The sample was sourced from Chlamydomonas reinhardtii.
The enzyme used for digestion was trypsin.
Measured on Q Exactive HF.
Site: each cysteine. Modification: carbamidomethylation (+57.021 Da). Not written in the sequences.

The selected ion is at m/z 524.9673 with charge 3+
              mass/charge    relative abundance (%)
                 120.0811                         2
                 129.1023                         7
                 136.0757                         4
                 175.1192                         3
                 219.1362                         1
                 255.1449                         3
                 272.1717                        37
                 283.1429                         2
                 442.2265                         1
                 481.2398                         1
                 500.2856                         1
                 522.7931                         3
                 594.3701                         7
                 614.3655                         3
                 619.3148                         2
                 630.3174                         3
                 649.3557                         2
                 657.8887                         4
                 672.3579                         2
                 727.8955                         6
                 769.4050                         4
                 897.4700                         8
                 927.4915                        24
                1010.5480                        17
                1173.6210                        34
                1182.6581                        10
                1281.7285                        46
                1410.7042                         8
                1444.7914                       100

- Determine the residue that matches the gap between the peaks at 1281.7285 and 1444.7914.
  The gap comes to 163.0629. The residue that fits is tyrosine (Y), residue mass 163.0633.

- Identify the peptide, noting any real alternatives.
  KYVVRPSSGVVEPR (prob. 99%)

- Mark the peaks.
  immonium Y 136.0757, y1 175.1192, y2-17 255.1449, y2 272.1717, y4 500.2856, y9 927.4915, y11 1182.6581, y12 1281.7285, y13 1444.7914

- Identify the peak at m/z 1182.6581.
  The m/z 1182.6581 peak is y11, meaning the last 11 residues (VRPSSGVVEPR), charge 1+.

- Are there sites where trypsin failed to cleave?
  Missed after K1; count 1.